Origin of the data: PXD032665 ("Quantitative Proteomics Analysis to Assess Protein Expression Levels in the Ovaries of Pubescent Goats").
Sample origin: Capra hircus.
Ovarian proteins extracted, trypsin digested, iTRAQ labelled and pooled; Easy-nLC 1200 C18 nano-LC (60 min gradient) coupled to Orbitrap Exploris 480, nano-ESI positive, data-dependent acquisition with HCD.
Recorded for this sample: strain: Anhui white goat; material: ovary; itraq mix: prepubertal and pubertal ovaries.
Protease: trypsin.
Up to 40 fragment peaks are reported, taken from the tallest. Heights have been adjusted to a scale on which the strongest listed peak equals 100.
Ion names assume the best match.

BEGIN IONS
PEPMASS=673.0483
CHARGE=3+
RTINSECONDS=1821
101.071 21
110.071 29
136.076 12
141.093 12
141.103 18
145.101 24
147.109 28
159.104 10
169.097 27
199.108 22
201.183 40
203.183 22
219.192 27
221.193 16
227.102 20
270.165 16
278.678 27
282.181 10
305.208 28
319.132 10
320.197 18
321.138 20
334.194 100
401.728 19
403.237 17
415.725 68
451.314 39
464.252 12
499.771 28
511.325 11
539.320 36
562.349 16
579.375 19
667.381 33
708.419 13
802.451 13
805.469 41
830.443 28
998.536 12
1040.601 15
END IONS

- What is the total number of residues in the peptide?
  Length: 12 residues.

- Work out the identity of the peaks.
  y1 +K[+304.2054]	451.314
y2 +Q	579.375
y3 +E	708.419
y4 +P	805.469
y4 2+	403.237
b2 +[+304.2054]-PH	539.320
b2 2+	270.165
b3 +Q	667.381
b3 2+	334.194
b4 +Y	830.443
b4 2+	415.725
b5 2+ +P	464.252
b6 +A	998.536
b6 2+	499.771
y2-NH3	562.349
a2	511.325
a4	802.451
int. PA-CO	141.103
int. PA	169.097
int. TP	199.108
int. PE	227.102
int. PAL	282.181
immonium Q	101.071
immonium H	110.071
immonium Y	136.076

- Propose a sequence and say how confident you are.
  [+304.2054]-PHQYPALTPEQK[+304.2054], probability 0.99

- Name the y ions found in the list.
  y1, y2, y3 and y4.